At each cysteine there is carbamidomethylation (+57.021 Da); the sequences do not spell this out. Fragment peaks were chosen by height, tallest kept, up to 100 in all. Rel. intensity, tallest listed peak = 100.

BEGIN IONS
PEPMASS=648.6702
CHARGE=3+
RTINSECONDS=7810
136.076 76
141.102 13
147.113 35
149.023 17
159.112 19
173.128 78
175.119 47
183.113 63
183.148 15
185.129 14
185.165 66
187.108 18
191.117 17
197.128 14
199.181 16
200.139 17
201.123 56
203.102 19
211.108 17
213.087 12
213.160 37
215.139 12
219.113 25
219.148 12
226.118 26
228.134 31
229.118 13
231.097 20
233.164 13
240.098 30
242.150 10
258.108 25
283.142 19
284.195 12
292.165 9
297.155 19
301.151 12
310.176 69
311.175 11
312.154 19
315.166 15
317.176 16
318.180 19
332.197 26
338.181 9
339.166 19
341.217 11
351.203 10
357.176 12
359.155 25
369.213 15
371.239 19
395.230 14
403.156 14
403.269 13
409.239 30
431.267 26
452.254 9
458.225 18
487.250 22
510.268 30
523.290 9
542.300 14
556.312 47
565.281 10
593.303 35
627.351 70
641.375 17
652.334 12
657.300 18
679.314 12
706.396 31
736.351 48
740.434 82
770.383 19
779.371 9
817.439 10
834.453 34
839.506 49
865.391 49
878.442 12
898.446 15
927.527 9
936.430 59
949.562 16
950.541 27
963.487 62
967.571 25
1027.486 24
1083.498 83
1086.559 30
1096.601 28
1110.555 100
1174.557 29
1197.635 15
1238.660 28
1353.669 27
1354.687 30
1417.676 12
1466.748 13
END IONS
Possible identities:
* INSVIDKFEQIM(ox)TAYR - 90%
Modifications: oxidation on M12
Monoisotopic mass: 1942.9822 Da
Precursor error: +3.4 ppm
Explained intensity: 23%
Protein match: Oligomycin sensitivity conferral protein (G4LWT1)
Location: 113-128
Observed mass: 1942.989 Da
Order taken from the database: I1-N2, V4-I5, D6-K7, T13-A14
Fragment assignments: 136.076 -> Y immonium | 175.119 -> y1 | 200.139 -> a2 | 211.108 -> b2-NH3 | 228.134 -> b2 | 297.155 -> b3-H2O | 315.166 -> b3 | 338.181 -> y2 | 510.268 -> y4 | 593.303 -> y5-CH4SO | 657.300 -> y5 | 770.383 -> y6 | 898.446 -> y7 | 963.487 -> y8-CH4SO | 1027.486 -> y8 | 1110.555 -> y9-CH4SO | 1174.557 -> y9 | 1353.669 -> y11-CH4SO | 1417.676 -> y11

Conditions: The sample analysed here came from Schistosoma mansoni. Peptides were generated by digestion with trypsin.